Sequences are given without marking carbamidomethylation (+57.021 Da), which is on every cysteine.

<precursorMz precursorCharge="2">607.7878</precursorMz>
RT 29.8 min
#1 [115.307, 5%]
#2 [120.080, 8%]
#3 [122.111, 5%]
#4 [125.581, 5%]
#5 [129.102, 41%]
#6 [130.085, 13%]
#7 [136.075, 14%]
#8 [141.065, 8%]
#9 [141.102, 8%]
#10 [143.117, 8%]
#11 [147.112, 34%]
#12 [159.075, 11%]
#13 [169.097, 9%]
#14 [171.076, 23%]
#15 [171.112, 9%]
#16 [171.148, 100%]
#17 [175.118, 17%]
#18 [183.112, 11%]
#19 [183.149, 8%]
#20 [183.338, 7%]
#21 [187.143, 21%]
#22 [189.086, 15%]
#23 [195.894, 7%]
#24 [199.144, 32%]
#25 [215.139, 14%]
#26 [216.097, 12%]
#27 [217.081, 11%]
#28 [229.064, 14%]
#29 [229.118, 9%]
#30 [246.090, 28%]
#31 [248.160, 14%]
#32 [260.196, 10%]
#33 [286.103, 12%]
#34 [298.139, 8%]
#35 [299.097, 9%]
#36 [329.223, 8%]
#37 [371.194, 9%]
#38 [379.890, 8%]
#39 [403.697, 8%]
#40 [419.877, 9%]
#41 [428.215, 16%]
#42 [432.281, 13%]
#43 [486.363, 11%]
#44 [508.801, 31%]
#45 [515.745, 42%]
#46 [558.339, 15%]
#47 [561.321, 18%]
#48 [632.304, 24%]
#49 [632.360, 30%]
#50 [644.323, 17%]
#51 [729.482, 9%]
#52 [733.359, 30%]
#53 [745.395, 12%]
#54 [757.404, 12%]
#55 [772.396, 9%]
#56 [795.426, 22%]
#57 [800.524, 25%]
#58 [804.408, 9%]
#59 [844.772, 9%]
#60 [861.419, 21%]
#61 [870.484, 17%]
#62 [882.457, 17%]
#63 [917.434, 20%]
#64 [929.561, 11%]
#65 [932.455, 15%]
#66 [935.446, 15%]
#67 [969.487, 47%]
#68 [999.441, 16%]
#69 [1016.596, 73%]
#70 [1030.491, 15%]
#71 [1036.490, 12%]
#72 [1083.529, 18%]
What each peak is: 969.487 (y(9)), 129.102 (y(1)-H2O), 147.112 (y(1)), 632.360 (y(6)), 246.090 (b(2)), 795.426 (y(7)), 561.321 (y(5)), 1083.529 (y(10)), 882.457 (y(8)), 229.064 (b(2)-NH3), 248.160 (y(2)), 136.075 (imm. Y), 432.281 (y(4)), 130.085 (y(1)-NH3)
Peptide matches:
1) MNSSYAEALTK (firm)
Chemical formula: C51H83N13O19S
Monoisotopic mass: 1213.5649 Da
Explained intensity: 26%
Bonds covered: 9 of 10
Protein: Acriflavin resistance protein (Fjoh_2940, A5FFQ9)
Protein positions: 511-521
Neutral mass: 1213.561 Da
Order not fixed by the main ion series: A8-L9
Probably co-isolated: VVSEADKILIK, charge 2, m/z 607.87; its peaks: 199.144 (b(2)), 260.196 (y(2)), 486.363 (y(4)), 729.482 (y(6)), 800.524 (y(7)), 929.561 (y(8)), 1016.596 (y(9))

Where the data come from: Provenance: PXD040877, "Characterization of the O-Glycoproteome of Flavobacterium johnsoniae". The sample comes from Flavobacterium johnsoniae UW101. Sample conditions: strain: UW101; extract: SDS-PAGE gel bands, trypsin digest. The protein sample was treated with trypsin for digestion. Measured on Orbitrap Fusion Lumos.